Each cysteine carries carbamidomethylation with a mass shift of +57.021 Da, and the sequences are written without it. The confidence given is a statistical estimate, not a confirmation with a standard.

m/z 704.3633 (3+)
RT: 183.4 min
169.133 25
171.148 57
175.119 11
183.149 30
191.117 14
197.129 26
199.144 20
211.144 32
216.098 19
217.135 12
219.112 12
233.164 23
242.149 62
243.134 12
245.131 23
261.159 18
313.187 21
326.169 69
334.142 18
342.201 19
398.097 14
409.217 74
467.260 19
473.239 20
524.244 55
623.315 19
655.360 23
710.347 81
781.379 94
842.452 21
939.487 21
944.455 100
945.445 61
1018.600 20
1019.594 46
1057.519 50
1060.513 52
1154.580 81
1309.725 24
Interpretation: VVNTAPVEFPLYASVDAYR [99%]
Molecular formula: C98H147N23O29
Monoisotopic mass: 2110.0735 Da
Bonds covered: 11 of 18
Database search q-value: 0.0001
Order not fixed by the main ion series: T4-F9, A17-Y18
Assignments: y8 944.455, y7 781.379, y10 1154.580, y6 710.347, y3 409.217, int(PVE) 326.169, a2 171.148, y4 524.244, y9 1057.519, int(PL) 211.144, int(PL-CO) 183.149, int(PV) 197.129, int(PV-CO) 169.133, b3 313.187, b9-H2O 939.487, int(PVEF) 473.239, b2 199.144, b5-H2O 467.260, int(NT) 216.098, y5 623.315, y1 175.119

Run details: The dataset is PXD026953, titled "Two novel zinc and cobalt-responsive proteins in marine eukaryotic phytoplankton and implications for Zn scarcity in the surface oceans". The sample: organism: Thalassiosira pseudonana; strain: CCMP1335; material: whole cells; treatment: zinc added (no cobalt); time: log phase; medium: EDTA-buffered trace metal seawater medium. Proteins were cut into peptides with trypsin. The spectra were recorded on Q Exactive.